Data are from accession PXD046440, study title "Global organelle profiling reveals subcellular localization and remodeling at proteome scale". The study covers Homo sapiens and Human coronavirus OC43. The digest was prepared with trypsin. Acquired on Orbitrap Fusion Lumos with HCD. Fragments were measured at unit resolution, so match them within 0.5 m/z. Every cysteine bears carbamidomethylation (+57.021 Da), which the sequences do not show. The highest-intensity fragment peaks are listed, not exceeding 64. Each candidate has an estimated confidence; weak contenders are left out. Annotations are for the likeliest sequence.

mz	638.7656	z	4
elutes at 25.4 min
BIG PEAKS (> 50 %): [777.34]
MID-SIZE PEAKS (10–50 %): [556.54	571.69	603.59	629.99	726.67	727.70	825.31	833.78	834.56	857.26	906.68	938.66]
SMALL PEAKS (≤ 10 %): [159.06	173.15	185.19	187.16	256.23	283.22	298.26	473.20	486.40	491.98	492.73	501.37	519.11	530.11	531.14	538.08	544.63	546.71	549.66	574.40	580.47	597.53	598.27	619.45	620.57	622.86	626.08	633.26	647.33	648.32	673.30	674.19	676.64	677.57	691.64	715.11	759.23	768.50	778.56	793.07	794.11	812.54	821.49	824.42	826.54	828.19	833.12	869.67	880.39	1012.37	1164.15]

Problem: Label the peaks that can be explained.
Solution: 173.15: b2 | 530.11: b7 | 571.69: y14^3 | 598.27: y5-H2O | 673.30: y11^2 | 857.26: y14^2 | 938.66: y15^2

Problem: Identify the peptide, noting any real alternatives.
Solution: DGGGGGEFYGYM[Oxidation]TM[Oxidation]DRPLSHCGR (confidence 0.99)

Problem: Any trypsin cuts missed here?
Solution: No site was missed.

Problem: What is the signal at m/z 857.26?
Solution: mz=857.26; ion=y14^2; description=the last 14 residues (GYMTMDRPLSHCGR), charge 2+

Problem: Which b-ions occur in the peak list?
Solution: b2 and b7.

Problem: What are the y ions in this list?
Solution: y11, y14 and y15.